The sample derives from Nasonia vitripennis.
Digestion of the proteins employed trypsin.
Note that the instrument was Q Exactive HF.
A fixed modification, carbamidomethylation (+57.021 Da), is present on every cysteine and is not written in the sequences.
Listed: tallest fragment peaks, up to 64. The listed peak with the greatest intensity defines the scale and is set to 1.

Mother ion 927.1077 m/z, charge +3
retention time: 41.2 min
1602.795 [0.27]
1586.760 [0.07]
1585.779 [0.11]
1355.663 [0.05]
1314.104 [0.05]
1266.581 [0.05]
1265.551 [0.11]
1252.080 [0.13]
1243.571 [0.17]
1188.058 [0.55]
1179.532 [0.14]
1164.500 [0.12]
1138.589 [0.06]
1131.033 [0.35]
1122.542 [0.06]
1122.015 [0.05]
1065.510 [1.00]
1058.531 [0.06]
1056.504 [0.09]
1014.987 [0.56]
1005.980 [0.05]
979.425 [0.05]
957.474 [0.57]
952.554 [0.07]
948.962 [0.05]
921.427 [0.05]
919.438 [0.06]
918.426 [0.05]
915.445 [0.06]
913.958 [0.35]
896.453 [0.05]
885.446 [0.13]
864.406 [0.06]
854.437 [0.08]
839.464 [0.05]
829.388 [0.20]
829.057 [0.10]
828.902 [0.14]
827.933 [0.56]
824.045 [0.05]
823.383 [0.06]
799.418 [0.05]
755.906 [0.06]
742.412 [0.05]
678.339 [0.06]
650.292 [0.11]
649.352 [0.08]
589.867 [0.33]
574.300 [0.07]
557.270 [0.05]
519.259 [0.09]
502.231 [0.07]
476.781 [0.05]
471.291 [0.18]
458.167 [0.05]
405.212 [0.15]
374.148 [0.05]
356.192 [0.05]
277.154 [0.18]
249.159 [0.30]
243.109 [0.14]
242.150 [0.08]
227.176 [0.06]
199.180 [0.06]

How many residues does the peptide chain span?
A total of 26 residues.

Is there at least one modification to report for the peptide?
No.

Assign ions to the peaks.
internal-LQ at 242.15 | internal-QN at 243.11 | a2 at 249.16 | b2 at 277.15 | internal-LQN at 356.19 | internal-QNM at 374.15 | b3 at 405.21 | b4-NH3 at 502.23 | b4 at 519.26 | y12^2+ at 649.35 | b5 at 650.29 | y7 at 742.41 | y14^2+ at 755.91 | y15^2+ at 799.42 | y16^2+ at 827.93 | y17^2+ at 885.45 | y18^2+ at 913.96 | precursor-NH3^3+ at 921.43 | y19-NH3^2+ at 948.96 | y19^2+ at 957.47 | y20-H2O^2+ at 1005.98 | y20^2+ at 1014.99 | y21-H2O^2+ at 1056.50 | y21^2+ at 1065.51 | y22-H2O^2+ at 1122.02 | y22^2+ at 1131.03 | y23-NH3^2+ at 1179.53 | y23^2+ at 1188.06 | y24-NH3^2+ at 1243.57 | y24^2+ at 1252.08

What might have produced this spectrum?
YLQNMTDSGDGSNVNSTPRPVNSAVR - 99%

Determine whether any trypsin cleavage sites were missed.
There are none.

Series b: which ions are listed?
b2, b3, b4 and b5.

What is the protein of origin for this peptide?
Uncharacterized protein (A0A7M7Q970), residues 468 to 493 (not unique: other genes encoding it, 1).